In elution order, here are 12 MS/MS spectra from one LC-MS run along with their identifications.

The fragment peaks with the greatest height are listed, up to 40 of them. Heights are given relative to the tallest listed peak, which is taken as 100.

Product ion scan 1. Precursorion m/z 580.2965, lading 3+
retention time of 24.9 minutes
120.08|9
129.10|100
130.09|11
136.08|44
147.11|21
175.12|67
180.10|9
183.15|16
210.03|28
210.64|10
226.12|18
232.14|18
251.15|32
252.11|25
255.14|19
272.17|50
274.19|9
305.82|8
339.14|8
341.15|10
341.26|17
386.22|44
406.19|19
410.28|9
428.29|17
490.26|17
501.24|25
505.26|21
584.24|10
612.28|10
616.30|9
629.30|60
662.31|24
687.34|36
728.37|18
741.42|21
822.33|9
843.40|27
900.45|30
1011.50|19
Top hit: KVLSPQDQDVQDNPR
How sure: 99%
Precursor error: +1.8 ppm
Assigned peaks: 175.12: y1, 226.12: int(PQ), 255.14: y2-NH3, 272.17: y2, 341.15: int(PQD), 341.26: b3, 386.22: y3, 410.28: b4-H2O, 428.29: b4, 501.24: y4, 584.24: int(PQDQD), 612.28: y5-NH3, 629.30: y5, 728.37: y6, 843.40: y7, 1011.50: b9

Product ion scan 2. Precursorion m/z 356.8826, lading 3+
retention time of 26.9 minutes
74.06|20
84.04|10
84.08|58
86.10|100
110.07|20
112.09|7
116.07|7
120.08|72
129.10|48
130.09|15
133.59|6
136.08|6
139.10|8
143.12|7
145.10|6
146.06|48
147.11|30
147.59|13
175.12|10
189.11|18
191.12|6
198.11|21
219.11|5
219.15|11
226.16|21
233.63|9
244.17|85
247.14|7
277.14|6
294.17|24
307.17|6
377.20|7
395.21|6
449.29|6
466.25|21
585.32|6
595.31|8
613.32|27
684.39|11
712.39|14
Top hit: IAPTTELVPK
How sure: 90%
Precursor error: +3.1 ppm
Assigned peaks: 74.06: y1^2+, 84.04: E-H2O immonium, 84.08: K-NH3 immonium, 86.10: L/I immonium, 129.10: y1-H2O, 130.09: y1-NH3, 147.11: y1, 226.16: y2-H2O, 244.17: y2, 585.32: a6, 595.31: b6-H2O, 613.32: b6

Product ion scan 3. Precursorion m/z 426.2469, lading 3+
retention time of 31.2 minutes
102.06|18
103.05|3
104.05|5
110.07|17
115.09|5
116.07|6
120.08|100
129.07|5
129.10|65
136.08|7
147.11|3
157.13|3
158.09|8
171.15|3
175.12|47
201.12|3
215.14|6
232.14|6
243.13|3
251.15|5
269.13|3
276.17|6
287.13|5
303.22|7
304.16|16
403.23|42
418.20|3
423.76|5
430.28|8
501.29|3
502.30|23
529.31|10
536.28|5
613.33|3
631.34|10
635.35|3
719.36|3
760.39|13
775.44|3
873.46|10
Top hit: FKKIEEVVER
How sure: 98%
Precursor error: +0.1 ppm
Assigned peaks: 102.06: E immonium, 120.08: F immonium, 158.09: y1-NH3, 175.12: y1, 215.14: int(IE-CO), 243.13: int(IE), 276.17: b2, 287.13: y2-NH3, 304.16: y2, 403.23: y3, 501.29: y8^2+, 502.30: y4, 613.33: y5-H2O, 631.34: y5, 760.39: y6, 775.44: b6, 873.46: y7

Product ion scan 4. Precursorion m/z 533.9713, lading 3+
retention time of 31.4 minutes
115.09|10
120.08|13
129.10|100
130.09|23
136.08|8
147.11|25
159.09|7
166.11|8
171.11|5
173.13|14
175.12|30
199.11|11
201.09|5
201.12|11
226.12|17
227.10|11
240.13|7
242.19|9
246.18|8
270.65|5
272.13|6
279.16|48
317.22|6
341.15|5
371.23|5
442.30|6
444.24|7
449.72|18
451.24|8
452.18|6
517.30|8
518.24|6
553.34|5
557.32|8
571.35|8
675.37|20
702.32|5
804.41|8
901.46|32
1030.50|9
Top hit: KSIIKEPESAAEAVK
How sure: 99%
Precursor error: +2.6 ppm
Assigned peaks: 129.10: y1-H2O, 130.09: y1-NH3, 147.11: y1, 199.11: b2-NH3, 246.18: y2, 272.13: int(AAE), 317.22: y3, 371.23: int(IKE), 442.30: b4, 451.24: y9^2+, 517.30: y5, 675.37: y7, 804.41: y8, 901.46: y9, 1030.50: y10

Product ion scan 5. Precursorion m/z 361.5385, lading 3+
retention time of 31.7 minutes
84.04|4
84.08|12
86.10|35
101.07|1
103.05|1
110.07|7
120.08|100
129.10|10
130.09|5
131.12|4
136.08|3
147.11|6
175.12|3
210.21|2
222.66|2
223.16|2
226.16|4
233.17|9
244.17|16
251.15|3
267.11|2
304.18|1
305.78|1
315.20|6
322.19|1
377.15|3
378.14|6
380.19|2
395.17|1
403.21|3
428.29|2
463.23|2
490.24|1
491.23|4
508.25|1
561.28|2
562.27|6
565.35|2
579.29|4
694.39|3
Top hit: FLQEHLAPK
How sure: 99%
Precursor error: +1.5 ppm
Assigned peaks: 84.04: E-H2O immonium, 84.08: K-NH3 immonium, 86.10: L/I immonium, 101.07: Q immonium, 110.07: H immonium, 120.08: F immonium, 129.10: y1-H2O, 130.09: y1-NH3, 147.11: y1, 223.16: int(HL-CO), 226.16: y2-H2O, 233.17: a2, 244.17: y2, 251.15: int(HL), 267.11: int(EH), 315.20: y3, 322.19: int(HLA), 377.15: int(QEH-H2O), 380.19: int(EHL), 395.17: int(QEH), 403.21: y7-NH3^2+, 428.29: y4, 508.25: int(LQEH), 565.35: y5, 694.39: y6

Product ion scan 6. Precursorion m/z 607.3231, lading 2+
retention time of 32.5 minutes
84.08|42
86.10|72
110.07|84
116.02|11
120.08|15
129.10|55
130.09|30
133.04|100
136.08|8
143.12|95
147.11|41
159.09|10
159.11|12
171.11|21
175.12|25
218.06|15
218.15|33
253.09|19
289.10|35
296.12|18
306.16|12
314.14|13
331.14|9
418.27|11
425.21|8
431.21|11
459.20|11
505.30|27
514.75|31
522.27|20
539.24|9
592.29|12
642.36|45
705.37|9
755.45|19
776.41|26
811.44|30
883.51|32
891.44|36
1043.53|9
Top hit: GLC[+57.0215]GAIHSSIAK
How sure: 99%
Precursor error: +2.6 ppm
Assigned peaks: 84.08: K-NH3 immonium, 86.10: L/I immonium, 110.07: H immonium, 129.10: y1-H2O, 130.09: y1-NH3, 133.04: C(cam) immonium, 143.12: a2, 147.11: y1, 171.11: b2, 218.06: int(C[+57.0215]G), 218.15: y2, 289.10: int(C[+57.0215]GA), 331.14: b3, 418.27: y4, 431.21: a5, 459.20: b5, 505.30: y5, 522.27: y10^2+, 642.36: y6, 755.45: y7, 883.51: y9, 1043.53: y10

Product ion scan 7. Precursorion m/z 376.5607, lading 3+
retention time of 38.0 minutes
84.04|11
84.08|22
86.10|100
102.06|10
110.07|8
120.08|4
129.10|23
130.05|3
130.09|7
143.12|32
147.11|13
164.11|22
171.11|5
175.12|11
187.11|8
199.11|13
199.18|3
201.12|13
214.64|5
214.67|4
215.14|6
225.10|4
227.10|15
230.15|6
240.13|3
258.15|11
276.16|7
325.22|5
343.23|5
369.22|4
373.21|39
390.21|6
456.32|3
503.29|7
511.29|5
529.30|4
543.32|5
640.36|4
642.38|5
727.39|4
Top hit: TKLIEGLPEK
How sure: 99%
Precursor error: +0.4 ppm
Assigned peaks: 84.04: E-H2O immonium, 84.08: K-NH3 immonium, 86.10: L/I immonium, 102.06: E immonium, 129.10: y1-H2O, 130.09: y1-NH3, 143.12: int(GL-CO), 147.11: y1, 171.11: int(GL), 187.11: y3^2+, 199.11: int(PE-CO), 227.10: int(PE), 230.15: b2, 258.15: y2-H2O, 276.16: y2, 325.22: b3-H2O, 343.23: b3, 373.21: y3, 456.32: b4, 543.32: y5, 642.38: b6

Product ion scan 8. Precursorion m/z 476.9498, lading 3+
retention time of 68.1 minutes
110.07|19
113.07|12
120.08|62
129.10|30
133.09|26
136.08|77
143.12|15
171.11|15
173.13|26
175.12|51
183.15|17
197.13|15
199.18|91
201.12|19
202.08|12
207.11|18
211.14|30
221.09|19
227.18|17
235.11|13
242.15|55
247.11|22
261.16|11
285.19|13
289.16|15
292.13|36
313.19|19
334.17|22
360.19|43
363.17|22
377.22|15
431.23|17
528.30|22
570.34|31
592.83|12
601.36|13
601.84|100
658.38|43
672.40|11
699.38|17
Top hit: ILFSIREPIANR
How sure: 99%
Precursor error: +1.9 ppm
Assigned peaks: 120.08: F immonium, 173.13: int(SI-CO), 175.12: y1, 183.15: int(PI-CO), 199.18: a2, 201.12: int(SI), 207.11: int(FS-CO), 211.14: int(PI), 227.18: b2, 235.11: int(FS), 261.16: int(LF), 289.16: y2, 360.19: y3, 528.30: y9^2+, 570.34: y5, 592.83: y10-H2O^2+, 601.84: y10^2+, 658.38: y11^2+, 699.38: y6

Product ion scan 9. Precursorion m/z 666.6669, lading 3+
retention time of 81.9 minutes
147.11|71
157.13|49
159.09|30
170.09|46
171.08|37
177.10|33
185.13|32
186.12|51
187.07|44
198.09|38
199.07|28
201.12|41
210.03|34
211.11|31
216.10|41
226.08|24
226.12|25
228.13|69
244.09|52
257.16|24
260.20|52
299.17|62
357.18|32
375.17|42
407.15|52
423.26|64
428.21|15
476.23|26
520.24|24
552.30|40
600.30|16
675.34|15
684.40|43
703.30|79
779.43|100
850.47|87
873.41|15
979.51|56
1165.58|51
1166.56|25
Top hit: QSGFGKDLGEEALNEYLK
How sure: 99%
Precursor error: +2.3 ppm
Assigned peaks: 147.11: y1, 157.13: int(AL-CO), 185.13: int(AL), 186.12: int(GK), 187.07: int(GE), 198.09: b2-H2O, 199.07: b2-NH3, 216.10: b2, 226.08: int(NE-H2O), 228.13: int(LN), 244.09: int(NE), 260.20: y2, 299.17: int(ALN), 357.18: int(LNE), 407.15: int(NEY), 423.26: y3, 428.21: int(EALN), 520.24: int(LNEY), 552.30: y4, 703.30: b7-NH3, 779.43: y6, 850.47: y7, 873.41: b9-NH3, 979.51: y8, 1165.58: y10

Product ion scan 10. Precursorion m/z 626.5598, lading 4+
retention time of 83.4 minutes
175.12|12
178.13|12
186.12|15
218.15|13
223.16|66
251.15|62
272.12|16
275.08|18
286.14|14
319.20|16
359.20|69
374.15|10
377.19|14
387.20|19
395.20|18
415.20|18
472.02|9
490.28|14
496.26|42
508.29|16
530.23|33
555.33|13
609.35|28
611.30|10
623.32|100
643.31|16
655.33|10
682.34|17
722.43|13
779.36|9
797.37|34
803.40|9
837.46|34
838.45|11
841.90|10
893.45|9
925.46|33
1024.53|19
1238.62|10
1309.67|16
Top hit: HIGSIDPTC[+57.0215]NVADVVKDAYETAK
How sure: 99%
Precursor error: +1.6 ppm
Assigned peaks: 218.15: y2, 223.16: a2, 251.15: b2, 275.08: int(C[+57.0215]N), 286.14: int(VAD), 319.20: y3, 374.15: int(C[+57.0215]NV), 377.19: b4-H2O, 395.20: b4, 490.28: b5-H2O, 508.29: b5, 611.30: y5, 623.32: b6, 655.33: y12^2+, 682.34: y6, 779.36: y7-H2O, 797.37: y7, 803.40: b8-H2O, 841.90: y15^2+, 925.46: y8, 1024.53: y9, 1238.62: y11, 1309.67: y12

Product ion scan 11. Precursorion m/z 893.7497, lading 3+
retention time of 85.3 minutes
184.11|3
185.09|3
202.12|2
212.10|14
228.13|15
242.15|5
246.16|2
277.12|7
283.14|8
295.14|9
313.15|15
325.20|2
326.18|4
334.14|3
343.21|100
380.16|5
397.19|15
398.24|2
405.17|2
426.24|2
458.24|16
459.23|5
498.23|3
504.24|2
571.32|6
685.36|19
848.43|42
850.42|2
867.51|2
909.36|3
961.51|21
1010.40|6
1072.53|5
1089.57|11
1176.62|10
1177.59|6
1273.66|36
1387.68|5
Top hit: GAVFEGC[+57.0215]GMTPNANPSQIYNIDPAR
How sure: 99%
Precursor error: +2.1 ppm
Assigned peaks: 184.11: int(PN-CO), 185.09: int(PS), 212.10: int(PN), 228.13: b3, 242.15: int(QI), 246.16: y2, 277.12: int(FE), 283.14: int(PNA), 295.14: int(TPN-H2O), 313.15: int(TPN), 325.20: y3-H2O, 326.18: y3-NH3, 334.14: int(FEG), 343.21: y3, 397.19: int(PNAN), 426.24: int(PSQI), 458.24: y4, 504.24: b5, 571.32: y5, 685.36: y6, 848.43: y7, 909.36: b9, 961.51: y8, 1010.40: b10, 1072.53: y9-NH3, 1089.57: y9, 1273.66: y11

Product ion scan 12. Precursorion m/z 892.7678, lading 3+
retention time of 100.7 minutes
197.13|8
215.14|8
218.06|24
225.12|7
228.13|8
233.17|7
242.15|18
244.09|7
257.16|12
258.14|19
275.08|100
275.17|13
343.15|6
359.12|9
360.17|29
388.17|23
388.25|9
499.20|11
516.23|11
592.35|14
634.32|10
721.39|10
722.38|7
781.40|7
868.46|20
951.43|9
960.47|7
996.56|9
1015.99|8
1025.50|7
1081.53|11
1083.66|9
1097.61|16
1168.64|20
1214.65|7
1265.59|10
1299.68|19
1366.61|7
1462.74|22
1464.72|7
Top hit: C[+57.0215]GGLQLQNEDVYMATKFEGFIQK
How sure: 99%
Precursor error: +3.4 ppm
Assigned peaks: 218.06: b2, 228.13: int(GGL), 242.15: int(LQ), 244.09: int(NE), 257.16: y2-H2O, 258.14: y2-NH3, 275.08: b3, 275.17: y2, 359.12: int(NED), 360.17: a4, 388.17: b4, 388.25: y3, 499.20: b5-NH3, 516.23: b5, 592.35: y5, 721.39: y6, 781.40: y13^2+, 868.46: y7, 960.47: y16^2+, 996.56: y8, 1015.99: y17-NH3^2+, 1097.61: y9, 1168.64: y10, 1265.59: b22^2+, 1299.68: y11, 1462.74: y12

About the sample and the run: enzyme=trypsin. Which instrument? Q Exactive.